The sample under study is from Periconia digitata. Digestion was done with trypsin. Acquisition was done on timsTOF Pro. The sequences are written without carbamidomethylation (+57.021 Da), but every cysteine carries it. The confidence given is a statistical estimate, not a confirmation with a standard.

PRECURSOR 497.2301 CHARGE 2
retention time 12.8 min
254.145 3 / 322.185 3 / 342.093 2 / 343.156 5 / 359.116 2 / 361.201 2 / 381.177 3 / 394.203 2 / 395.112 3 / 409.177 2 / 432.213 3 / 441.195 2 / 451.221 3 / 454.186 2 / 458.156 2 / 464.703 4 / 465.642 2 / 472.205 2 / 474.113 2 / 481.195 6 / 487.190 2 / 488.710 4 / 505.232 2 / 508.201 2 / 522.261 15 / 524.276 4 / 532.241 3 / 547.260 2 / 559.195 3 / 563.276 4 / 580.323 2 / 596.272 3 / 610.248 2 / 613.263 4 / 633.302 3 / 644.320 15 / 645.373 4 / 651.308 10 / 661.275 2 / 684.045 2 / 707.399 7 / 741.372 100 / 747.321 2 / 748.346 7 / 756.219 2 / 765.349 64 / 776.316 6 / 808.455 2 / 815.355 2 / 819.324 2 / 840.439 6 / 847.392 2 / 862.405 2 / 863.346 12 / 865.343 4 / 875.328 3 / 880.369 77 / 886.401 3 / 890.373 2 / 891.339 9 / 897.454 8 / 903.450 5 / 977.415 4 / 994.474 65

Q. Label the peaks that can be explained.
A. 322.185 y2 +FR, 451.221 y3 +E, 522.261 y4 +A, 651.308 y5 +E, 765.349 y6 +N, 880.369 y7 +D, 343.156 b3 +IDN, 472.205 b4 +E, 505.232 y4-17, 633.302 y5-18, 747.321 y6-18, 863.346 y7-17, 454.186 b4-18, 488.710 prec-17(2+), 359.116 internal DNE

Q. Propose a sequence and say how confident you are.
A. IDNEAEFR, near certain

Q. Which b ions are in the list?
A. b3 and b4.